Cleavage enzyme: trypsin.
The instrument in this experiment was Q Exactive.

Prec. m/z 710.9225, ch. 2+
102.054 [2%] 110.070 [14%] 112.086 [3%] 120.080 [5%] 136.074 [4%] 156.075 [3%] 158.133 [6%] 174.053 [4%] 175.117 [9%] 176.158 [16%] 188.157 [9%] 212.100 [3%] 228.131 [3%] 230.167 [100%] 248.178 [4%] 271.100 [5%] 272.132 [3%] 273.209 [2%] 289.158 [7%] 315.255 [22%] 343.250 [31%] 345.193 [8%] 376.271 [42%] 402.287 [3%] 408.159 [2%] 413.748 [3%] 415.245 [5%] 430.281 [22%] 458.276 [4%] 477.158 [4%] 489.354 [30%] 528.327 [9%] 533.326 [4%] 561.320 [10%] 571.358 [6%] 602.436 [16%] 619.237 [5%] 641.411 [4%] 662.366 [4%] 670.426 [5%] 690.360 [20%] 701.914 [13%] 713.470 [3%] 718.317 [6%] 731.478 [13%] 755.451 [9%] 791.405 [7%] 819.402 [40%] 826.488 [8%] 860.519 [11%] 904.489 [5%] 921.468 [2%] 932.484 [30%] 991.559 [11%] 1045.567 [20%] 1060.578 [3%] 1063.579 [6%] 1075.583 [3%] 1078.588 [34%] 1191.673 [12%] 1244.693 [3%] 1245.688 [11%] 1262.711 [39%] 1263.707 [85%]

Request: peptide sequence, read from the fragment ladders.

The precursor has m/z 710.9225 and charge 2+, which gives a neutral mass of 1419.830 Da.

The y series is read from the C-terminus and starts from water plus a proton (19.018):
y1 376.271: +357.253 = K(+229.16)
y2 489.354: +113.083 = L/I
y3 602.436: +113.082 = L/I
y4 731.478: +129.042 = E
y5 860.519: +129.041 = E
y6 991.559: +131.040 = M
y7 1078.588: +87.029 = S
From the end of the y ladder to the whole peptide (MH+): 342.25 = L/I with the terminal +229.16

b series, read from the N-terminus, beginning at a proton (1.007):
b1 343.250: +342.243 = L/I with the terminal +229.16
b2 430.281: +87.031 = S
b3 561.320: +131.039 = M
b4 690.360: +129.040 = E
b5 819.402: +129.042 = E
b6 932.484: +113.082 = L/I
b7 1045.567: +113.083 = L/I
Mass difference, last b ion to MH+ minus H2O: 357.26 = K(+229.16)

(+229.16)-LSMEEILK(+229.16) is the matched peptide, and its calculated mass is 1419.841 Da. Caveat: nothing in these steps tells L from I.

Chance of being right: 99%
Identified fragments: 102.054 [imm E] | 230.167 [tag ion] | 315.255 [a1] | 343.250 [b1] | 376.271 [y1] | 402.287 [a2] | 430.281 [b2] | 477.158 [int SMEE] | 489.354 [y2] | 533.326 [a3] | 561.320 [b3] | 602.436 [y3] | 662.366 [a4] | 690.360 [b4] | 701.914 [p-H2O++] | 713.470 [y4-H2O] | 731.478 [y4] | 791.405 [a5] | 819.402 [b5] | 860.519 [y5] | 904.489 [a6] | 932.484 [b6] | 991.559 [y6] | 1045.567 [b7] | 1060.578 [y7-H2O] | 1078.588 [y7]